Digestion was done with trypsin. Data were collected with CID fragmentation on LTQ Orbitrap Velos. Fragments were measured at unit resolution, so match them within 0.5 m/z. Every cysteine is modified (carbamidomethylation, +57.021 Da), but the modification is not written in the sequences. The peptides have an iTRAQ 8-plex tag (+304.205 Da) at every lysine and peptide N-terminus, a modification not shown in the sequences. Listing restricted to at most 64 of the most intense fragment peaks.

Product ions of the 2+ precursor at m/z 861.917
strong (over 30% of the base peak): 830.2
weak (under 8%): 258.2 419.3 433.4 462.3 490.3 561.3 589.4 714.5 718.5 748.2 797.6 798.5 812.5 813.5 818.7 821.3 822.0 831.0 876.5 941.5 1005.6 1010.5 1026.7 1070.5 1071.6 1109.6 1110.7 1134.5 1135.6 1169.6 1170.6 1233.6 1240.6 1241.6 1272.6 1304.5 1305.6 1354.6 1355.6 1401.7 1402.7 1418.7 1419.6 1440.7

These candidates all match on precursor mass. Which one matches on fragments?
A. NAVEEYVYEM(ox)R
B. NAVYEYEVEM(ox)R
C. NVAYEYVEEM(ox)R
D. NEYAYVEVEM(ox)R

Candidate A. Matching b and y ions: 13 for A, 8 for B, 6 for C and 5 for D.

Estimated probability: 99%
Annotated peaks:
| m/z | ion |
|---|---|
| 1134.5 | y8 |
| 419.3 | b1 |
| 490.3 | b2 |
| 589.4 | b3 |
| 718.5 | b4 |
| 1010.5 | b6 |
| 1109.6 | b7 |
| 1401.7 | b9 |
| 433.4 | y3-H2O |
| 462.3 | a2 |
| 1110.7 | b7 M+1 |
| 1135.6 | y8 M+1 |
| 1402.7 | b9 M+1 |